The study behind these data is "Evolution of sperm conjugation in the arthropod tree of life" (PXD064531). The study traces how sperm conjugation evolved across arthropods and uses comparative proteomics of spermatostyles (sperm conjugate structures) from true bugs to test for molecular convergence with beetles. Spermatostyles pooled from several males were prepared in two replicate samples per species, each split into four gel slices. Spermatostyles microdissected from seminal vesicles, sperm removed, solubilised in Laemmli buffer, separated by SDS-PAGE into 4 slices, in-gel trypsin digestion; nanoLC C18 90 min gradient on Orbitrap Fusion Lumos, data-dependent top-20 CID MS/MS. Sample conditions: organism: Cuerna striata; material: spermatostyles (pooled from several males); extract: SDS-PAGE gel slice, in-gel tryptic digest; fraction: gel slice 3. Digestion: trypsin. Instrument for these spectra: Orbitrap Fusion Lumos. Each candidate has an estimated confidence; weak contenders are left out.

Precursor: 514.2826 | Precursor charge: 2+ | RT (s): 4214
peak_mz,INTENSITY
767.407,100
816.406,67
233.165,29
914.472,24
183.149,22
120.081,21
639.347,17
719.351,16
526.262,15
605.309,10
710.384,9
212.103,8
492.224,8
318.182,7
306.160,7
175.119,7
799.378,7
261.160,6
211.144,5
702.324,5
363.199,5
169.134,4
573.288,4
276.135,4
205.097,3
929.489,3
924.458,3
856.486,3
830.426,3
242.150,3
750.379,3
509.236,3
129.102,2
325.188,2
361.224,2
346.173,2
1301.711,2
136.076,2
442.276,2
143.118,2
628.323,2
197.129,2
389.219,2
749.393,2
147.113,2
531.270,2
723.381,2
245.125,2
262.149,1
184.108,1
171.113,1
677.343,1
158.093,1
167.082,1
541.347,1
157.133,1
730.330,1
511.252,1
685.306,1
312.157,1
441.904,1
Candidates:
#1 LFGALYTSR (firm, 99%)
Calculated monoisotopic mass: 1026.5498 Da | Explained intensity: 57% | Protein match: PLAT domain-containing protein (g.17164, A0A1B6EYU3) | Residues: 1301-1309 | Precursor neutral mass: 1026.551 Da | Residues the ladder does not order: none
Interpreted peaks:
y7 767.407
a2 233.165
y8 914.472
imm F 120.081
y5 639.347
y4 526.262
y6 710.384
b3 318.182
y1 175.119
b2 261.160
y3 363.199
int(FGA) 276.135
int(FG) 205.097
int(GAL) 242.150
y7-NH3 750.379
y4-NH3 509.236
a4 361.224
y3-NH3 346.173
imm Y 136.076
b4 389.219
y7-H2O 749.393
y2-NH3 245.125
y2 262.149
y1-NH3 158.093